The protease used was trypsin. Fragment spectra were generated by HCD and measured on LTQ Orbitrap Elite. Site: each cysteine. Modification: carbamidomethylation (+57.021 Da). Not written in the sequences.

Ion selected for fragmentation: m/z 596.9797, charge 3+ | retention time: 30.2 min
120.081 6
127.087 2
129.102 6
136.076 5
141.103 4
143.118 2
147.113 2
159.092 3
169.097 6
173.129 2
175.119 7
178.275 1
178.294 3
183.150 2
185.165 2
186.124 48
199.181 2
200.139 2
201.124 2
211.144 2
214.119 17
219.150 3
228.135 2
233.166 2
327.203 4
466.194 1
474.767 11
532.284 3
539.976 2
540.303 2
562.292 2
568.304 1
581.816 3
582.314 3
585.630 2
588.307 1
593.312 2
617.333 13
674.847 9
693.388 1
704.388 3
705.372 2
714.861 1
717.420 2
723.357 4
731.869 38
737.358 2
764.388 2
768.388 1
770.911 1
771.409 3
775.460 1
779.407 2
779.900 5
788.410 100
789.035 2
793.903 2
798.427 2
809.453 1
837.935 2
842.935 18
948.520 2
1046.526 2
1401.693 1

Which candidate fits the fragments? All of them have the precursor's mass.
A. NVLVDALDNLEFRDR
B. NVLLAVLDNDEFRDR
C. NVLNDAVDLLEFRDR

C
Tally of matched b and y ions: 7 for A, 7 for B and 12 for C.

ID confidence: confident
Ion assignments:
| m/z | ion |
|---|---|
| 120.081 | imm(F) |
| 175.119 | y1 |
| 186.124 | a2 |
| 200.139 | int(LN-28) |
| 214.119 | b2 |
| 228.135 | int(LN) |
| 327.203 | b3 |
| 474.767 | y7^2 |
| 532.284 | y8^2 |
| 581.816 | y9^2 |
| 582.314 | y9^2 iso1 |
| 593.312 | y4 |
| 617.333 | y10^2 |
| 674.847 | y11^2 |
| 723.357 | y12-17^2 |
| 731.869 | y12^2 |
| 779.407 | y13-18^2 |
| 779.900 | y13-17^2 |
| 788.410 | y13^2 |
| 948.520 | y7 |
| 1046.526 | y8-17 |